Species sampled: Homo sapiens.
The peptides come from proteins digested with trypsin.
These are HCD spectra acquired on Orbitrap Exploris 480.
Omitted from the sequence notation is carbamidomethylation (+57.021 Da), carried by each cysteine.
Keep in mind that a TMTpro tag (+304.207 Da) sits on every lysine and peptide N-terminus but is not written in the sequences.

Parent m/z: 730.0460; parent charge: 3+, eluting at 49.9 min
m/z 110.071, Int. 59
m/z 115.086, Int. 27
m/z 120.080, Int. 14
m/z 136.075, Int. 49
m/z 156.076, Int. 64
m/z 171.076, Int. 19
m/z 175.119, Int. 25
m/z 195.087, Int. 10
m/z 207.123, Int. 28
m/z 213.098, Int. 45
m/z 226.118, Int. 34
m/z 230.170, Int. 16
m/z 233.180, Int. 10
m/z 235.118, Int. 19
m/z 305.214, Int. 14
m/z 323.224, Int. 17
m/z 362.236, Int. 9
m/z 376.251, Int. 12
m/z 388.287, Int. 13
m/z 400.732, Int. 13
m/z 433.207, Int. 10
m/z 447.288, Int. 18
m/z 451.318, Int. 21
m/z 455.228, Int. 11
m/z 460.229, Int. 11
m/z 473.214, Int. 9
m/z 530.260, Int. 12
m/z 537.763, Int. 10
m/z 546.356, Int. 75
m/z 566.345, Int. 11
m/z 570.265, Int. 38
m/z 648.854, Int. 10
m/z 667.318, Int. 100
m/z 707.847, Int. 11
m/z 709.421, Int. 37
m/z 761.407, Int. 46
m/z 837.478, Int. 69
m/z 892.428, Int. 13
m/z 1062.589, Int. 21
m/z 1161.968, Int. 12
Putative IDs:
1. AAVYQPQPHPQPPPYGH (0.99)
Mods: only the fixed ones
Cleavages seen: 12 of 16
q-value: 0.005
Protein: Fibronectin (FN1, P02751)
Protein positions: 291-307
Taxon: Homo sapiens
Precursor neutral mass: 2187.116 Da
Peptide ends: one end was not made by the enzyme
Peak annotations:
ion	m/z
immonium H	110.071
immonium Y	136.075
y1+	156.076
y2-H2O+	195.087
int PH-CO	207.123
y2+	213.098
int QP	226.118
int PH	235.118
tag ion	305.214
b1+	376.251
b2+	447.288
int PPPY	455.228
int PQPH	460.229
y4+	473.214
b3+	546.356
y5+	570.265
b9++	648.854
y6+	667.318
b4+	709.421
b11++	761.407
b5+	837.478
y8+	892.428
b7+	1062.589